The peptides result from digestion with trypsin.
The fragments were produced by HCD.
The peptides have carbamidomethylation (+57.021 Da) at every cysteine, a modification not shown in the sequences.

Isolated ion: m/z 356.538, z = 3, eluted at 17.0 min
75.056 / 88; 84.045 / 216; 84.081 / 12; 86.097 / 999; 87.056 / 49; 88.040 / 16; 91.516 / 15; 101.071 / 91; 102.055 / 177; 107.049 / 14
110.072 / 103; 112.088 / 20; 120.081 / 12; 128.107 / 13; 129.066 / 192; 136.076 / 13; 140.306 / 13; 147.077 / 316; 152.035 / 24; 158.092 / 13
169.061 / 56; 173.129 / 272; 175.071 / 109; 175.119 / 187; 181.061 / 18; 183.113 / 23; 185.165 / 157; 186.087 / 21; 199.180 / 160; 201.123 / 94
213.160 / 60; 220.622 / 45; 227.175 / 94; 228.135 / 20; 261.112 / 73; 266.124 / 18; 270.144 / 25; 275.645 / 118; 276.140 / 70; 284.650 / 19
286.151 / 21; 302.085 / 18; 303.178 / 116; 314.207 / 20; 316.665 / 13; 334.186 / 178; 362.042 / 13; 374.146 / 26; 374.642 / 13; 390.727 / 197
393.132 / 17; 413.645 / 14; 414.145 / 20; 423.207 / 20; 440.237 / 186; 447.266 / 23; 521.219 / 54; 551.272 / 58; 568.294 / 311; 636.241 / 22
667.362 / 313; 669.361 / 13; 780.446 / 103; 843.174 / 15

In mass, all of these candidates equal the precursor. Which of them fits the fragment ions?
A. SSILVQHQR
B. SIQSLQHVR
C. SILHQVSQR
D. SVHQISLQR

Option A, SSILVQHQR. Matched ions (b and y): 12 for A, 2 for B, 4 for C and 2 for D.

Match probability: 99%
Peak identities:
Imm-L/I: 86.097
a2: 147.077
y5: 667.362
y4: 568.294
internal-SI-CO: 173.129
Imm-Q-NH3: 84.045
y6++: 390.727
y1: 175.119
y3: 440.237
y5++: 334.186
internal-IL-CO: 199.180
internal-LV-CO: 185.165
y2: 303.178
b2: 175.071
y6: 780.446
Imm-H: 110.072
internal-IL: 227.175
internal-SI: 201.123
Imm-Q: 101.071
y4-NH3++: 276.140
internal-LV: 213.160
y4-NH3: 551.272
y3++: 220.622
b3-H2O: 270.144
y7++: 447.266
internal-SI-H2O: 183.113
y2-NH3: 286.151
y3-NH3: 423.207
internal-VQ: 228.135
internal-SIL: 314.207
Imm-R-NH3: 112.088
y4++: 284.650
internal-QH: 266.124
y1-NH3: 158.092